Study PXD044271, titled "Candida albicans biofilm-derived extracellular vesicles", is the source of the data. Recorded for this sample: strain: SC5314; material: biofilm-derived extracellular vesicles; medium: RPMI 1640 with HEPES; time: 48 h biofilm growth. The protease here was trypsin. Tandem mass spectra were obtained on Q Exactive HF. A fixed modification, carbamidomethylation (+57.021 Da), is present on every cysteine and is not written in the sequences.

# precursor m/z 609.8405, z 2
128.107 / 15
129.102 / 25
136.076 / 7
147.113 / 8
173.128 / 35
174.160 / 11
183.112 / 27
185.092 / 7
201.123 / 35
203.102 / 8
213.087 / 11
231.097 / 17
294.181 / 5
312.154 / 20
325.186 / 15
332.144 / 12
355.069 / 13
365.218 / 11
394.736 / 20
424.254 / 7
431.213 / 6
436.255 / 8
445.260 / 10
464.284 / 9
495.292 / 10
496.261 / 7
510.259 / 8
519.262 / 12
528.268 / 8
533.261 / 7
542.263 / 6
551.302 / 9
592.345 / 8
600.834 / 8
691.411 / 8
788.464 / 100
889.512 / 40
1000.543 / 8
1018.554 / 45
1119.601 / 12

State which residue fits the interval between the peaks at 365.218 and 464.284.
A gap of 99.066 fits valine (V), residue mass 99.068.

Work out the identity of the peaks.
m/z 129.102: y1-H2O
m/z 147.113: y1
m/z 173.128: a2
m/z 183.112: b2-H2O
m/z 201.123: b2
m/z 203.102: int(TE-CO)
m/z 213.087: int(TE-H2O)
m/z 231.097: int(TE)
m/z 294.181: y2
m/z 312.154: b3-H2O
m/z 325.186: int(PVQ)
m/z 332.144: int(TET)
m/z 365.218: y3
m/z 394.736: y7 2+
m/z 424.254: int(PVQV)
m/z 431.213: b4
m/z 436.255: y8-H2O 2+
m/z 445.260: y8 2+
m/z 464.284: y4
m/z 495.292: int(PVQVA)
m/z 510.259: b5-H2O
m/z 528.268: b5
m/z 551.302: y10-H2O 2+
m/z 592.345: y5
m/z 600.834: prec-H2O 2+
m/z 691.411: y6
m/z 788.464: y7
m/z 889.512: y8
m/z 1000.543: y9-H2O
m/z 1018.554: y9
m/z 1119.601: y10

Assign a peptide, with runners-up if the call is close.
VTETPVQVAFK
How sure: 99%

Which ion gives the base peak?
The signal at m/z 788.464 corresponds to y7, namely the last 7 residues (PVQVAFK), charge 1+.

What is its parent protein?
Fatty acid synthase subunit beta (FAS1, P34731), residues 1412 to 1422 (not unique: other genes encoding it, 1).

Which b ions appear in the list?
b2, b4 and b5.